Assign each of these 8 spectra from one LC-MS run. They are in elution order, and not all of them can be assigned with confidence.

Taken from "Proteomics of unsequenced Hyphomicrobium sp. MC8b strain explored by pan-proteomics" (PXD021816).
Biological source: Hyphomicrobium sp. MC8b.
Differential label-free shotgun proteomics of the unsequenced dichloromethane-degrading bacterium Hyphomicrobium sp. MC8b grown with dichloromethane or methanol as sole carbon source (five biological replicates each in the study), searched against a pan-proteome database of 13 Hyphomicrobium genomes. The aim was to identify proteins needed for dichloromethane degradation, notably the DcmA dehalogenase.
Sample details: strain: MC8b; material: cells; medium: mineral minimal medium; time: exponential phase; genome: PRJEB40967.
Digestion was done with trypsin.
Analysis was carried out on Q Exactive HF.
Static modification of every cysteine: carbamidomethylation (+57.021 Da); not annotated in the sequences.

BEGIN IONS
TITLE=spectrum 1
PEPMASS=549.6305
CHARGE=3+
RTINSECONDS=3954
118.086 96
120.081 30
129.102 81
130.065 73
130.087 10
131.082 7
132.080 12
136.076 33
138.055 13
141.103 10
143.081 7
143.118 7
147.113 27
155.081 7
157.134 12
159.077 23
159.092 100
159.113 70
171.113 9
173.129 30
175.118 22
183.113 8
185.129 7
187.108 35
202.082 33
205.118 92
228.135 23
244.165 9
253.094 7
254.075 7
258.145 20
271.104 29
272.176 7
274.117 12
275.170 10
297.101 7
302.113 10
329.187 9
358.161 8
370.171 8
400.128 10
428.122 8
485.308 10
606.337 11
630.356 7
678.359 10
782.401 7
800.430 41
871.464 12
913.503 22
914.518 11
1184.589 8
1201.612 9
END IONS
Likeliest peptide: KKLEDWINSSVAASV
Est. probability: 0.90
Lower-ranked matches: none
Molecular formula: C73H119N19O24 | Monoisotopic mass: 1645.8675 Da | Share of listed intensity explained: 52% | Cleavages seen: 5 of 14
Peak identities: [(118.086, "y(1)+ +V"), (205.118, "y(2)+ +S"), (129.102, "b(2)++ +KK"), (800.430, "b(6)+"), (1201.612, "b(10)+"), (187.108, "y(2)-H2O+"), (258.145, "y(3)-H2O+"), (1184.589, "b(10)-NH3+"), (131.082, "internal-AS-CO"), (143.081, "internal-AA"), (143.118, "internal-VA-CO"), (159.077, "internal-AS"), (171.113, "internal-VA"), (202.082, "internal-NS"), (228.135, "internal-IN"), (274.117, "internal-DW-CO"), (302.113, "internal-DW"), (358.161, "internal-LED"), (159.092, "W immonium")]

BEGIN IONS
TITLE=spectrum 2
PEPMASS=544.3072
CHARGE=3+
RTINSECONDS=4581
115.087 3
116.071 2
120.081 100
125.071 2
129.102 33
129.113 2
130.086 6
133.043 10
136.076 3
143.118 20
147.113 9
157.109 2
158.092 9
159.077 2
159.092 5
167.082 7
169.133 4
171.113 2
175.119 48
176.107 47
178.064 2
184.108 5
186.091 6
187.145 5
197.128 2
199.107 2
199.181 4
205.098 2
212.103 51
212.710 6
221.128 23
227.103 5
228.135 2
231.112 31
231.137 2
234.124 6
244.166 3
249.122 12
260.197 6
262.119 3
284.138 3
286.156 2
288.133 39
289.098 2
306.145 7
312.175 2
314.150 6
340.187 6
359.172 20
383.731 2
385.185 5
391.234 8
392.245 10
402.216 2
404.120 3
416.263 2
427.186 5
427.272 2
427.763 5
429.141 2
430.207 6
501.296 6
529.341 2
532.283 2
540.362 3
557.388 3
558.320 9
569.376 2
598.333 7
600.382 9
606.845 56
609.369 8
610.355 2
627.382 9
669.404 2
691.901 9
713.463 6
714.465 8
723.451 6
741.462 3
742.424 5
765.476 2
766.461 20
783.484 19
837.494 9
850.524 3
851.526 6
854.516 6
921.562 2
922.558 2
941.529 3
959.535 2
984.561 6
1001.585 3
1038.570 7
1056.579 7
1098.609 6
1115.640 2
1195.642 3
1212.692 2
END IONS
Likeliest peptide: FTGIPNFAPELLRR
Est. probability: 0.99
Lower-ranked matches: none
Molecular formula: C76H119N21O19 | Monoisotopic mass: 1629.8991 Da | Share of listed intensity explained: 68% | Cleavages seen: 10 of 13
Peak identities: [(175.119, "y(1)+ +R"), (557.388, "y(4)+ +LLR"), (783.484, "y(6)+ +PE"), (392.245, "y(6)++"), (854.516, "y(7)+ +A"), (427.763, "y(7)++"), (1001.585, "y(8)+ +F"), (501.296, "y(8)++"), (1115.640, "y(9)+ +N"), (558.320, "y(9)++"), (1212.692, "y(10)+ +P"), (606.845, "y(10)++"), (691.901, "y(12)++ +GI"), (742.424, "y(13)++ +T"), (249.122, "b(2)+ +FT"), (306.145, "b(3)+ +G"), (157.109, "y(1)-H2O+"), (158.092, "y(1)-NH3+"), (427.272, "y(3)-NH3+"), (540.362, "y(4)-NH3+"), (669.404, "y(5)-NH3+"), (765.476, "y(6)-H2O+"), (766.461, "y(6)-NH3+"), (383.731, "y(6)-NH3++"), (837.494, "y(7)-NH3+"), (984.561, "y(8)-NH3+"), (1098.609, "y(9)-NH3+"), (1195.642, "y(10)-NH3+"), (598.333, "y(10)-NH3++"), (231.112, "b(2)-H2O+"), (288.133, "b(3)-H2O+"), (221.128, "a(2)+"), (143.118, "internal-GI-CO"), (159.077, "internal-TG"), (171.113, "internal-GI"), (184.108, "internal-PN-CO"), (199.107, "internal-PE-CO"), (212.103, "internal-PN"), (227.103, "internal-PE"), (234.124, "internal-NF-CO"), (262.119, "internal-NF"), (340.187, "internal-PEL"), (359.172, "internal-PNF"), (430.207, "internal-PNFA"), (609.369, "internal-PELLR"), (120.081, "F immonium"), (129.113, "R immonium")]

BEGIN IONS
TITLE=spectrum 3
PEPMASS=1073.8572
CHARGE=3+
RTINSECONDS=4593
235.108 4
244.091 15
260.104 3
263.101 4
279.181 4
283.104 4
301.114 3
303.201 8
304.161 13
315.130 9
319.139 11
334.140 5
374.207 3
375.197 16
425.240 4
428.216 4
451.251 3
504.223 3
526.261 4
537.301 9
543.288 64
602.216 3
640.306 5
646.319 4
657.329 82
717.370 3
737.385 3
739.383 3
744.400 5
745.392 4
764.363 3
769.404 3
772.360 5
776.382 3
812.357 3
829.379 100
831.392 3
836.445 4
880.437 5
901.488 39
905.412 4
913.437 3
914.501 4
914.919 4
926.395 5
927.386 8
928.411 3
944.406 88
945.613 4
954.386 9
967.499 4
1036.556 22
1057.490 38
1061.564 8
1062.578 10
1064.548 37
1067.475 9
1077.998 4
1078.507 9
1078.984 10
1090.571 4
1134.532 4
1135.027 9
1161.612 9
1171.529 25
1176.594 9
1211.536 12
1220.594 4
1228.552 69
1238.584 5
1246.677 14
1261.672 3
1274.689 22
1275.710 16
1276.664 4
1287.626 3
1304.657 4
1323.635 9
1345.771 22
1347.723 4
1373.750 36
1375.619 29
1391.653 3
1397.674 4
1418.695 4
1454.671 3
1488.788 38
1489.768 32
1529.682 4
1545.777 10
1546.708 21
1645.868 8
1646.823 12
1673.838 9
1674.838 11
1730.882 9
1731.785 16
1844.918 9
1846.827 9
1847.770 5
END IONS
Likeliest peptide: LAQDFAVRYPLVDGQGNFGNIDGDNPAAER
Est. probability: 0.99
Lower-ranked matches: none
Molecular formula: C140H211N41O47 | Monoisotopic mass: 3218.5381 Da | Share of listed intensity explained: 75% | Cleavages seen: 23 of 29
Peak identities: [(304.161, "y(2)+ +ER"), (375.197, "y(3)+ +A"), (543.288, "y(5)+ +PA"), (657.329, "y(6)+ +N"), (772.360, "y(7)+ +D"), (829.379, "y(8)+ +G"), (944.406, "y(9)+ +D"), (1057.490, "y(10)+ +I"), (1171.529, "y(11)+ +N"), (1228.552, "y(12)+ +G"), (1375.619, "y(13)+ +F"), (1546.708, "y(15)+ +GN"), (1731.785, "y(17)+ +GQ"), (1846.827, "y(18)+ +D"), (1078.507, "y(21)++ +PLV"), (1287.626, "y(24)++ +VRY"), (428.216, "b(4)+"), (646.319, "b(6)+ +FA"), (745.392, "b(7)+ +V"), (901.488, "b(8)+ +R"), (451.251, "b(8)++"), (1064.548, "b(9)+ +Y"), (1161.612, "b(10)+ +P"), (1274.689, "b(11)+ +L"), (1373.750, "b(12)+ +V"), (1488.788, "b(13)+ +D"), (1545.777, "b(14)+ +G"), (1673.838, "b(15)+ +Q"), (1730.882, "b(16)+ +G"), (1844.918, "b(17)+ +N"), (526.261, "y(5)-NH3+"), (640.306, "y(6)-NH3+"), (812.357, "y(8)-NH3+"), (926.395, "y(9)-H2O+"), (927.386, "y(9)-NH3+"), (1211.536, "y(12)-NH3+"), (1529.682, "y(15)-NH3+"), (1036.556, "a(9)+"), (1645.868, "a(15)+"), (235.108, "internal-DF-CO"), (244.091, "internal-QD"), (263.101, "internal-DF"), (301.114, "internal-DGQ"), (315.130, "internal-AQD"), (319.139, "internal-GNF"), (334.140, "internal-DFA"), (374.207, "internal-YPL"), (425.240, "internal-PLVD"), (1674.838, "b(15)+ isotope")]

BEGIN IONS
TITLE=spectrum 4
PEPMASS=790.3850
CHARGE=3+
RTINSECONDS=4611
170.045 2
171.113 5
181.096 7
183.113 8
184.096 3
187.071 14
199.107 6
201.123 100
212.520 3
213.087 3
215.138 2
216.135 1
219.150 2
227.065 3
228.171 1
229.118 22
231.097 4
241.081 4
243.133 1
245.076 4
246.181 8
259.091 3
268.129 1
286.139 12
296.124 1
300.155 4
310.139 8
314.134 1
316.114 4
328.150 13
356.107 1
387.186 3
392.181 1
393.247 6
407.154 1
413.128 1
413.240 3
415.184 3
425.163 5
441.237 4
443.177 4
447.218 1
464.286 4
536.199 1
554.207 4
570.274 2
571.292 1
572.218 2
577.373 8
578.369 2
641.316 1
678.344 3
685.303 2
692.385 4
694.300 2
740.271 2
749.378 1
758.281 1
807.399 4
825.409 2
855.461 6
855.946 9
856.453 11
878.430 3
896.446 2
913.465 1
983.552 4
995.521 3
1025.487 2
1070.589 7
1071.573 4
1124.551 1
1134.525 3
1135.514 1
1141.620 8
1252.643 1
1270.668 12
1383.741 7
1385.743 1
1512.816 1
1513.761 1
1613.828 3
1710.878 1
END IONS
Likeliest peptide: DLGEEDPTEIEASKYDLAFVK
Est. probability: 0.99
Lower-ranked matches: none
Molecular formula: C105H161N23O39 | Monoisotopic mass: 2368.1322 Da | Share of listed intensity explained: 80% | Cleavages seen: 18 of 20
Peak identities: [(246.181, "y(2)+ +VK"), (393.247, "y(3)+ +F"), (464.286, "y(4)+ +A"), (577.373, "y(5)+ +L"), (692.385, "y(6)+ +D"), (855.461, "y(7)+ +Y"), (983.552, "y(8)+ +K"), (1070.589, "y(9)+ +S"), (1141.620, "y(10)+ +A"), (1270.668, "y(11)+ +E"), (1383.741, "y(12)+ +I"), (1512.816, "y(13)+ +E"), (1613.828, "y(14)+ +T"), (1710.878, "y(15)+ +P"), (855.946, "y(15)++"), (913.465, "y(16)++ +D"), (229.118, "b(2)+ +DL"), (286.139, "b(3)+ +G"), (415.184, "b(4)+ +E"), (228.171, "y(2)-H2O+"), (1252.643, "y(11)-H2O+"), (268.129, "b(3)-H2O+"), (201.123, "a(2)+"), (387.186, "a(4)+"), (171.113, "internal-LG"), (181.096, "internal-PT-H2O"), (187.071, "internal-GE"), (199.107, "internal-PT"), (213.087, "internal-DP"), (215.138, "internal-EI-CO"), (216.135, "internal-SK"), (227.065, "internal-ED-H2O"), (231.097, "internal-TE"), (241.081, "internal-EE-H2O"), (243.133, "internal-EI"), (245.076, "internal-ED"), (259.091, "internal-EE"), (296.124, "internal-DPT-H2O"), (300.155, "internal-LGE"), (310.139, "internal-PTE-H2O"), (314.134, "internal-DPT"), (316.114, "internal-GEE"), (328.150, "internal-PTE"), (392.181, "internal-YDL"), (443.177, "internal-EDPT"), (570.274, "internal-PTEIE"), (641.316, "internal-PTEIEA"), (856.453, "y(15)++ isotope")]

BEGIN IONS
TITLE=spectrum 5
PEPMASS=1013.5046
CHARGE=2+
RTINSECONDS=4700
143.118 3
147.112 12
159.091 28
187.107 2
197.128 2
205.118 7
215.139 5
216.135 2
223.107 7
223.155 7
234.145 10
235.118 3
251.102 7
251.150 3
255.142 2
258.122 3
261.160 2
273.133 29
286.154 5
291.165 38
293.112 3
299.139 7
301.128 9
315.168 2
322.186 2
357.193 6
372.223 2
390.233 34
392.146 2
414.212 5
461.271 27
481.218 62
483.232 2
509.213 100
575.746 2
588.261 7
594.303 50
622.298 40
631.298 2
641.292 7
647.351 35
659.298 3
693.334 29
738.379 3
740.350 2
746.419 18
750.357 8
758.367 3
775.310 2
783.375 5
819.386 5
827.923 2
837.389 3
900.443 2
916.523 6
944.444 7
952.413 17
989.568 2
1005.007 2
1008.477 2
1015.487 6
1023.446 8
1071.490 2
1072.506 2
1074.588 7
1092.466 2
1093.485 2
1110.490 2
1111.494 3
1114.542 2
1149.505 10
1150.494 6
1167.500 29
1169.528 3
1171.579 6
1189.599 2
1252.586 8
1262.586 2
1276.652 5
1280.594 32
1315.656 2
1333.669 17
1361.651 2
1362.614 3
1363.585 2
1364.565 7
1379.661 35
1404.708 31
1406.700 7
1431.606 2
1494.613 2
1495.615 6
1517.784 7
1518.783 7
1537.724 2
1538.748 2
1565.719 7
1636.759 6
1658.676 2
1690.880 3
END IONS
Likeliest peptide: [Gln->pyro-Glu]-QPYHIAGSDASGIVWAVGSK
Est. probability: 0.99
Lower-ranked matches: none
Molecular formula: C92H136N24O28 | Monoisotopic mass: 2024.9956 Da | Share of listed intensity explained: 83% | Cleavages seen: 17 of 19
Peak identities: [(147.112, "y(1)+ +K"), (234.145, "y(2)+ +S"), (291.165, "y(3)+ +G"), (390.233, "y(4)+ +V"), (461.271, "y(5)+ +A"), (647.351, "y(6)+ +W"), (746.419, "y(7)+ +V"), (916.523, "y(9)+ +GI"), (1074.588, "y(11)+ +AS"), (1276.652, "y(13)+ +SD"), (1333.669, "y(14)+ +G"), (1404.708, "y(15)+ +A"), (1517.784, "y(16)+ +I"), (827.923, "y(17)++ +H"), (509.213, "b(4)+"), (622.298, "b(5)+ +I"), (693.334, "b(6)+ +A"), (750.357, "b(7)+ +G"), (837.389, "b(8)+ +S"), (952.413, "b(9)+ +D"), (1023.446, "b(10)+ +A"), (1110.490, "b(11)+ +S"), (1167.500, "b(12)+ +G"), (1280.594, "b(13)+ +I"), (1379.661, "b(14)+ +V"), (1565.719, "b(15)+ +W"), (783.375, "b(15)++"), (1636.759, "b(16)+ +A"), (216.135, "y(2)-H2O+"), (372.223, "y(4)-H2O+"), (1315.656, "y(14)-H2O+"), (819.386, "b(8)-H2O+"), (1092.466, "b(11)-H2O+"), (1149.505, "b(12)-H2O+"), (575.746, "b(12)-NH3++"), (1262.586, "b(13)-H2O+"), (1361.651, "b(14)-H2O+"), (1362.614, "b(14)-NH3+"), (481.218, "a(4)+"), (594.303, "a(5)+"), (1252.586, "a(13)+"), (223.155, "internal-HI-CO"), (251.150, "internal-HI"), (258.122, "internal-WA"), (273.133, "internal-YH-CO"), (286.154, "internal-VW"), (301.128, "internal-YH"), (315.168, "internal-AVGS"), (322.186, "internal-HIA"), (357.193, "internal-VWA"), (414.212, "internal-YHI"), (159.091, "W immonium"), (1518.783, "y(16)+ isotope")]

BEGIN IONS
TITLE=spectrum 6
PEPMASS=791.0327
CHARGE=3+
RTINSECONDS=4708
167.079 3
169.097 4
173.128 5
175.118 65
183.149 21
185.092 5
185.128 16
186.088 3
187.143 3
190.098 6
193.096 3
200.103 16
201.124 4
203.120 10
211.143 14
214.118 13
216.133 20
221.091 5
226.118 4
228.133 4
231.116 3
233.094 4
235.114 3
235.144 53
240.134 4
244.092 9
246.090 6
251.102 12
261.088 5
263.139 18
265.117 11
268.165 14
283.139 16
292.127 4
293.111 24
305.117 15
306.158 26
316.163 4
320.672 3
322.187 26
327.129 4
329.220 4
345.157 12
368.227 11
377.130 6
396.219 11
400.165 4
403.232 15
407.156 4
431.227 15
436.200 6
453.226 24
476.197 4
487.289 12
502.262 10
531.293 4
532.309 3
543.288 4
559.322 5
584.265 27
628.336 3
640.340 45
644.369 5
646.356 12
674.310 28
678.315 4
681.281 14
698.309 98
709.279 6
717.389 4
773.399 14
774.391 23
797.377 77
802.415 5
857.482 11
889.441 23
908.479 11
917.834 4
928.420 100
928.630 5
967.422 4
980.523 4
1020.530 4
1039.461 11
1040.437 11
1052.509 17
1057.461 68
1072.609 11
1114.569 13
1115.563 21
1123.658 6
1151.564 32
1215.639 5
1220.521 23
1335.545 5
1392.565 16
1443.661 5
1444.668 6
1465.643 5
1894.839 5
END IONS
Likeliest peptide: VYSKPLGYAGDYEMVNMMFR
Est. probability: 0.99
Lower-ranked matches: none
Molecular formula: C107H159N25O30S3 | Monoisotopic mass: 2370.0847 Da | Share of listed intensity explained: 65% | Cleavages seen: 13 of 19
Peak identities: [(175.118, "y(1)+ +R"), (322.187, "y(2)+ +F"), (453.226, "y(3)+ +M"), (584.265, "y(4)+ +M"), (698.309, "y(5)+ +N"), (797.377, "y(6)+ +V"), (928.420, "y(7)+ +M"), (1057.461, "y(8)+ +E"), (1220.521, "y(9)+ +Y"), (1335.545, "y(10)+ +D"), (1392.565, "y(11)+ +G"), (263.139, "b(2)+ +VY"), (908.479, "b(8)+"), (1151.564, "b(11)+ +AGD"), (1443.661, "b(13)+ +YE"), (436.200, "y(3)-NH3+"), (681.281, "y(5)-NH3+"), (1039.461, "y(8)-H2O+"), (1040.437, "y(8)-NH3+"), (235.144, "a(2)+"), (183.149, "internal-PL-CO"), (193.096, "internal-GY-CO"), (203.120, "internal-MV-CO"), (211.143, "internal-PL"), (214.118, "internal-VN"), (216.133, "internal-SK"), (221.091, "internal-GY"), (231.116, "internal-MV"), (233.094, "internal-EM-CO"), (244.092, "internal-AGD"), (246.090, "internal-NM"), (251.102, "internal-YS"), (261.088, "internal-EM"), (265.117, "internal-YE-CO"), (268.165, "internal-PLG"), (292.127, "internal-GYA"), (293.111, "internal-YE"), (345.157, "internal-MVN"), (377.130, "internal-NMM"), (407.156, "internal-YAGD"), (431.227, "internal-PLGY"), (476.197, "internal-MVNM"), (502.262, "internal-PLGYA"), (1444.668, "b(13)+ isotope")]

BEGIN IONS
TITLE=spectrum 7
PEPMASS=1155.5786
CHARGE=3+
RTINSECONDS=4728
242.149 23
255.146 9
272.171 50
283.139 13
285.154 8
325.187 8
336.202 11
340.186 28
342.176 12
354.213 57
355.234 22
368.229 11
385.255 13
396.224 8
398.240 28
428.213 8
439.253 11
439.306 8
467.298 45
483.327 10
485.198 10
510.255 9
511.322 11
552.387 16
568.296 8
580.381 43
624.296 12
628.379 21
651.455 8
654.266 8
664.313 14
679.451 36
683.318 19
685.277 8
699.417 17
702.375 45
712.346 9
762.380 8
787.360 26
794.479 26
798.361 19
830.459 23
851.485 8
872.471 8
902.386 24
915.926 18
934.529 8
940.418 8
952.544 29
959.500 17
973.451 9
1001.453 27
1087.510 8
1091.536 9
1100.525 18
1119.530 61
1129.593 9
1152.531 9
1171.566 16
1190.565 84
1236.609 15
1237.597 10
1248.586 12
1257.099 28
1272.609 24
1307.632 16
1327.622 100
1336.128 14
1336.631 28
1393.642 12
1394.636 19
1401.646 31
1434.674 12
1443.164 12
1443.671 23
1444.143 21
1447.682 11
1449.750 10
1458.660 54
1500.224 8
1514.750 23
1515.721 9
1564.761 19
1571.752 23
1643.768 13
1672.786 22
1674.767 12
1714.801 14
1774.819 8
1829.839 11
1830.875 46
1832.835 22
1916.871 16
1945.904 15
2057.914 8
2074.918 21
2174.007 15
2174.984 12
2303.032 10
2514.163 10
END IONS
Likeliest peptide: [Acetyl]-PKQLIIDGAAIEVEDGTTLMHACEM[Oxidation]AGAVIPR
Est. probability: 0.80
Lower-ranked matches: PK[Acetyl]QLIIDGAAIEVEDGTTLMHACEM[Oxidation]AGAVIPR (0.15)
These differ only in where the modification sits.
Peak identities (top candidate): [(272.171, "y(2)+ +PR"), (385.255, "y(3)+ +I"), (830.459, "y(8)+"), (959.500, "y(9)+ +E"), (1119.530, "y(10)+ +C"), (1190.565, "y(11)+ +A"), (1327.622, "y(12)+ +H"), (664.313, "y(12)++"), (1458.660, "y(13)+ +M"), (1571.752, "y(14)+ +L"), (1672.786, "y(15)+ +T"), (1830.875, "y(17)+ +GT"), (915.926, "y(17)++"), (1945.904, "y(18)+ +D"), (973.451, "y(18)++"), (2074.918, "y(19)+ +E"), (2174.007, "y(20)+ +V"), (1087.510, "y(20)++"), (2303.032, "y(21)+ +E"), (396.224, "b(3)+ +[Acetyl]-PKQ"), (255.146, "y(2)-NH3+"), (467.298, "y(4)-NH3+"), (2057.914, "y(19)-NH3+"), (368.229, "a(3)+"), (355.234, "internal-QLI"), (483.327, "internal-KQLI")]

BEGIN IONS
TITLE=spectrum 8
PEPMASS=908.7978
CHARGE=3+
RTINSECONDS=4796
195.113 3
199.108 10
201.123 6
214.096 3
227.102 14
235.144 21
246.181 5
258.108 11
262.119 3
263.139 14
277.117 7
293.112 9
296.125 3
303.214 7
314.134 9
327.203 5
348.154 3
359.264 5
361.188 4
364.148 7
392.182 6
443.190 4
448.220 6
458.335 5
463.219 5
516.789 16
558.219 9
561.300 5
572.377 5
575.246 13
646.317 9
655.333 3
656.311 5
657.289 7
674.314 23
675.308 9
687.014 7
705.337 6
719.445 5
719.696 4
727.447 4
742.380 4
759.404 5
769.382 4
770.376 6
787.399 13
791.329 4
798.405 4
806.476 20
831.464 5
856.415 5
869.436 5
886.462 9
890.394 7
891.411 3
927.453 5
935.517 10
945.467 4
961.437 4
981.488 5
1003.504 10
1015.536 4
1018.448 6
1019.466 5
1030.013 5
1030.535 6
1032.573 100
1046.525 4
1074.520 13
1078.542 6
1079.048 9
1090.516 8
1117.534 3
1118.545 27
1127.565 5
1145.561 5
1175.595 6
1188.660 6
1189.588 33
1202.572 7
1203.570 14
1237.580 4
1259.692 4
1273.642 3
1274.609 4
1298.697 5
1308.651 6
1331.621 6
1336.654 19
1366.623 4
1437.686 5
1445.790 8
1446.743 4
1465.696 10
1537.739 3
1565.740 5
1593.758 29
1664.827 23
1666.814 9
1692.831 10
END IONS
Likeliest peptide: VYEAIVRGDDAFEAGVPESFNVLVK
Est. probability: 0.99
Lower-ranked matches: none
Molecular formula: C124H190N30O39 | Monoisotopic mass: 2723.3806 Da | Share of listed intensity explained: 60% | Cleavages seen: 18 of 24
Peak identities: [(246.181, "y(2)+ +VK"), (359.264, "y(3)+ +L"), (458.335, "y(4)+ +V"), (572.377, "y(5)+ +N"), (719.445, "y(6)+ +F"), (806.476, "y(7)+ +S"), (935.517, "y(8)+ +E"), (1032.573, "y(9)+ +P"), (516.789, "y(9)++"), (1188.660, "y(11)+ +GV"), (1259.692, "y(12)+ +A"), (263.139, "b(2)+ +VY"), (392.182, "b(3)+ +E"), (463.219, "b(4)+ +A"), (831.464, "b(7)+ +IVR"), (1118.545, "b(10)+ +GDD"), (1189.588, "b(11)+ +A"), (1336.654, "b(12)+ +F"), (1465.696, "b(13)+ +E"), (1593.758, "b(15)+ +AG"), (1692.831, "b(16)+ +V"), (1015.536, "y(9)-NH3+"), (759.404, "y(14)-H2O++"), (235.144, "a(2)+"), (1308.651, "a(12)+"), (1664.827, "a(16)+"), (199.108, "internal-PE-CO"), (227.102, "internal-PE"), (258.108, "internal-EAG"), (262.119, "internal-FN"), (277.117, "internal-FE"), (293.112, "internal-YE"), (296.125, "internal-PES-H2O"), (314.134, "internal-PES"), (327.203, "internal-NVL"), (348.154, "internal-AFE"), (361.188, "internal-FNV"), (364.148, "internal-YEA"), (448.220, "internal-SFNV"), (575.246, "internal-PESFN"), (674.314, "internal-PESFNV")]